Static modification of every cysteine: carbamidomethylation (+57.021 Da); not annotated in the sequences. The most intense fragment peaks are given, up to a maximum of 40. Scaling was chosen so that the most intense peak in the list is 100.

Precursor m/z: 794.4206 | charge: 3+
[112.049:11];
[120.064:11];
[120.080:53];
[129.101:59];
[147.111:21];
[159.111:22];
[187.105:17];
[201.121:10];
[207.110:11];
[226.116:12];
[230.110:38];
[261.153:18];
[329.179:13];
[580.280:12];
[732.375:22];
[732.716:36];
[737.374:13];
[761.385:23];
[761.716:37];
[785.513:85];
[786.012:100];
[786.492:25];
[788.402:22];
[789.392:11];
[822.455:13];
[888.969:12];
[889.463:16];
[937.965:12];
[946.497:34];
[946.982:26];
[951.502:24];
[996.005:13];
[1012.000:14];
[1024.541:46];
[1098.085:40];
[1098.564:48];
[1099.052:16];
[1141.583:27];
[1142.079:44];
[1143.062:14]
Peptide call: VSFGVDQIRDNAKEFISTLNK
Certainty: strong, 90%
Formula: C105H169N29O34
Calculated mass: 2380.2387 Da
Intensity explained: 56%
Cleavages seen: 9 of 20
Taxon: Bacteroides intestinalis
Peak annotations: 120.08 (immonium F), 129.10 (y1-H2O), 147.11 (y1), 159.11 (a2), 187.11 (b2), 261.15 (y2), 329.18 (internal AKE), 732.38 (y19^3), 732.72 (y19^3 iso1), 761.39 (y20^3), 761.72 (y20^3 iso1), 788.40 (prec-H2O^3), 822.46 (y7), 888.97 (y15^2), 937.97 (y16-NH3^2), 946.50 (y16^2), 951.50 (y8), 996.01 (b18-NH3^2), 1024.54 (y18^2), 1098.09 (y19^2), 1141.58 (y20^2), 1142.08 (y20^2 iso1)

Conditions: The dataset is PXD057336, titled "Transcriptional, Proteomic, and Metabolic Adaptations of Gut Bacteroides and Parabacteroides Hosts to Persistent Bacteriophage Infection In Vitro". Protease used: trypsin. Fragmentation by HCD; spectra measured on Orbitrap Exploris 480.